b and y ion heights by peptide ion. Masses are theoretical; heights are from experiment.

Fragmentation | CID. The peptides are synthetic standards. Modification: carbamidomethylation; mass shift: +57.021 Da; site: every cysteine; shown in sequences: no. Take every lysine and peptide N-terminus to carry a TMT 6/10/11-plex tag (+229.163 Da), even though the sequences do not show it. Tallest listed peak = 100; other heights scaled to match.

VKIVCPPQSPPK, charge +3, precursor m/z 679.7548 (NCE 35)
237.17, 1% <y2++>;
285.69, 8% <y3++>;
329.24, 3% <b1>;
343.75, 4% <b2++>;
376.28, 15% <y1>;
400.29, 10% <b3++>;
441.77, 6% <y6++>;
449.83, 14% <b4++>;
473.33, 13% <y2>;
490.29, 100% <y7++>;
529.84, 58% <b5++>;
570.38, 55% <y3>;
578.37, 13% <b6++>;
626.90, 4% <b7++>;
657.41, 35% <y4>;
686.50, 2% <b2>;
690.93, 32% <b8++>;
734.44, 49% <b9++>;
782.97, 2% <b10++>;
785.47, 3% <y5>;
799.58, 4% <b3>;
855.01, 4% <y11++>;
882.52, 16% <y6>;
898.65, 12% <b4>;
979.58, 16% <y7>;
1058.68, 31% <b5>;
1139.61, 5% <y8>;
1380.84, 1% <b8>;
1467.88, 3% <b9>

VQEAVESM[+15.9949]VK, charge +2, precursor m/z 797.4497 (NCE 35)
329.24, 20% <b1>;
376.28, 40% <y1>;
586.34, 40% <b3>;
657.38, 40% <b4>;
709.41, 40% <y4>;
756.45, 100% <b5>;
838.45, 20% <y5>;
885.49, 60% <b6>;
1008.56, 40% <y7>;
1218.62, 20% <b9>;
1265.66, 20% <y9>

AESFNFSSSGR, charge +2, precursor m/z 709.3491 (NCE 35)
232.14, 4% <y2>;
301.21, 31% <b1>;
319.17, 9% <y3>;
406.20, 9% <y4>;
430.25, 65% <b2>;
493.24, 21% <y5>;
494.73, 4% <y9++>;
517.28, 29% <b3>;
640.30, 19% <y6>;
664.35, 32% <b4>;
754.35, 23% <y7>;
778.39, 93% <b5>;
901.42, 32% <y8>;
925.46, 54% <b6>;
988.45, 100% <y9>;
1012.49, 42% <b7>;
1099.53, 26% <b8>;
1117.49, 51% <y10>;
1186.56, 13% <b9>;
1243.58, 29% <b10>

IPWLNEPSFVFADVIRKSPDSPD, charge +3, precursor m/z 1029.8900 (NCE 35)
343.25, 11% <b1>;
626.39, 2% <b3>;
671.88, 8% <y10++>;
729.39, 1% <y11++>;
739.47, 2% <b4>;
764.91, 1% <y12++>;
838.45, 1% <y13++>;
853.51, 6% <b5>;
974.50, 2% <y7>;
982.56, 7% <b6>;
1005.03, 1% <y16++>;
1053.56, 22% <y17++>;
1057.59, 1% <b16++>;
1118.08, 4% <y18++>;
1130.60, 2% <y8>;
1166.64, 4% <b8>;
1175.10, 11% <y19++>;
1231.64, 10% <y20++>;
1236.21, 2% <b17++>;
1243.68, 1% <y9>;
1279.73, 2% <b18++>;
1313.71, 1% <b9>;
1324.68, 3% <y21++>;
1342.75, 4% <y10>;
1373.21, 100% <y22++>;
1385.77, 1% <b20++>;
1429.29, 2% <b21++>;
1457.78, 2% <y11>;
1675.89, 1% <y13>;
1745.91, 2% <b13>

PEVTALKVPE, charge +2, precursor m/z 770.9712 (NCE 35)
456.27, 8% <b2>;
555.33, 5% <b3>;
599.38, 64% <b7++>;
648.92, 100% <b8++>;
656.38, 3% <b4>;
697.44, 2% <b9++>;
701.44, 4% <y4>;
727.42, 4% <b5>;
814.52, 3% <y5>;
840.50, 5% <b6>;
885.56, 3% <y6>;
986.61, 6% <y7>;
1085.68, 4% <y8>;
1197.76, 2% <b7>;
1296.83, 2% <b8>

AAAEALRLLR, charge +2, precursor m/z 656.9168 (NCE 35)
288.20, 7% <y2>;
301.21, 19% <b1>;
371.26, 2% <y6++>;
372.24, 20% <b2>;
401.29, 22% <y3>;
443.28, 34% <b3>;
456.78, 39% <b7++>;
471.30, 14% <y8++>;
506.82, 10% <y9++>;
513.32, 25% <b8++>;
557.39, 20% <y4>;
569.86, 61% <b9++>;
572.32, 100% <b4>;
670.47, 12% <y5>;
741.51, 66% <y6>;
756.45, 19% <b6>;
870.55, 24% <y7>;
912.55, 22% <b7>;
941.59, 7% <y8>;
1012.63, 19% <y9>;
1025.63, 7% <b8>;
1138.71, 92% <b9>

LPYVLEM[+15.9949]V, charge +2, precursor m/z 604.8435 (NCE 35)
265.12, 40% <y2>;
343.25, 26% <b1>;
394.16, 31% <y3>;
440.31, 6% <b2>;
507.25, 37% <y4>;
702.44, 100% <b4>;
815.52, 97% <b5>;
866.43, 17% <y7>;
944.57, 94% <b6>;
1091.60, 6% <b7>

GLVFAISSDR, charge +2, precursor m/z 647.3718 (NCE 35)
287.19, 23% <b1>;
290.15, 3% <y2>;
324.67, 2% <y6++>;
377.18, 5% <y3>;
400.28, 51% <b2>;
447.74, 19% <y8++>;
464.21, 16% <y4>;
499.34, 80% <b3>;
577.29, 12% <y5>;
717.45, 86% <b5>;
795.40, 55% <y7>;
830.53, 66% <b6>;
894.47, 42% <y8>;
917.57, 24% <b7>;
1004.60, 4% <b8>;
1007.55, 11% <y9>;
1119.62, 100% <b9>

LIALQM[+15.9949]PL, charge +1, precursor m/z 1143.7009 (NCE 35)
343.25, 3% <b1>;
456.34, 13% <b2>;
527.38, 20% <b3>;
640.46, 30% <b4>;
768.52, 76% <b5>;
801.45, 2% <y7>;
915.55, 100% <b6>;
1012.61, 3% <b7>

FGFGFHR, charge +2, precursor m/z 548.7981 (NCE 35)
175.12, 40% <y1>;
312.18, 6% <y2>;
377.24, 22% <b1>;
434.26, 10% <b2>;
459.25, 3% <y3>;
461.74, 34% <b6++>;
516.27, 12% <y4>;
581.33, 10% <b3>;
638.35, 20% <b4>;
663.34, 8% <y5>;
720.36, 47% <y6>;
785.42, 83% <b5>;
922.48, 100% <b6>

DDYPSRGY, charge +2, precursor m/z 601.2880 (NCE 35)
239.10, 2% <y2>;
345.20, 15% <b1>;
395.20, 2% <y3>;
429.19, 1% <y7++>;
460.22, 100% <b2>;
482.24, 26% <y4>;
510.75, 15% <b7++>;
579.29, 19% <y5>;
623.29, 19% <b3>;
720.34, 1% <b4>;
742.35, 94% <y6>;
807.37, 6% <b5>;
857.38, 13% <y7>

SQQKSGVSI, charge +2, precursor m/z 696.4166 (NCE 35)
317.20, 4% <b1>;
445.26, 4% <b2>;
462.26, 1% <y5>;
465.79, 15% <b4++>;
509.31, 15% <b5++>;
537.82, 40% <b6++>;
538.32, 15% <y8++>;
573.32, 70% <b3>;
587.35, 100% <b7++>;
630.87, 45% <b8++>;
819.51, 6% <y6>;
930.58, 4% <b4>;
947.57, 5% <y7>;
1017.61, 3% <b5>;
1074.63, 1% <b6>;
1075.63, 6% <y8>